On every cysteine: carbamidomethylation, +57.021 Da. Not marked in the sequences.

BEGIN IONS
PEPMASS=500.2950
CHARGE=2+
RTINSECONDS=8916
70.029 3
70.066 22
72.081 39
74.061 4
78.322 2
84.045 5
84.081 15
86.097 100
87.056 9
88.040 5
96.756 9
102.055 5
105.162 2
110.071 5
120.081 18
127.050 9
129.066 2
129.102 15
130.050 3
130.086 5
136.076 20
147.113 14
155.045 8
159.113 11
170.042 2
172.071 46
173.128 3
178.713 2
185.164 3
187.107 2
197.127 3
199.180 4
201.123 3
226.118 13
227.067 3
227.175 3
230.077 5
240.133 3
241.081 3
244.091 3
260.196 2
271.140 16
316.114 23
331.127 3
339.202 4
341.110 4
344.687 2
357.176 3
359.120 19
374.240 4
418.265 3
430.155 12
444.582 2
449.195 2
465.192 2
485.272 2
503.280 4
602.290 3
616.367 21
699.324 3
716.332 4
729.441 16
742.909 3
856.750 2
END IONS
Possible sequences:
1. GNVLIENLK [99%]
PTMs: none
Chemical formula: C44H78N12O14
Intensity explained: 57%
Bonds covered: 7 of 8
Observed mass: 998.575 Da
Peak assignments: L/I immonium at 86.097; b2 at 172.071; V immonium at 72.081; y5 at 616.367; y6 at 729.441; b3 at 271.140; K-NH3 immonium at 84.081; y1-H2O at 129.102; y1 at 147.113; N immonium at 87.056; b2-NH3 at 155.045; E-H2O immonium at 84.045; y1-NH3 at 130.086; E immonium at 102.055; y4 at 503.280; y3 at 374.240; int(LI-CO) at 199.180; int(EN) at 244.091; int(IEN) at 357.176; int(LI) at 227.175; y4-H2O at 485.272; y2 at 260.196

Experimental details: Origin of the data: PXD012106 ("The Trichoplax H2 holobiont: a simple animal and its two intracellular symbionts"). This one is from Trichoplax sp. H2. Experimental condition: material: whole animals. Digestion protease: trypsin. The fragmentation method was HCD, and the measurements were made on Q Exactive.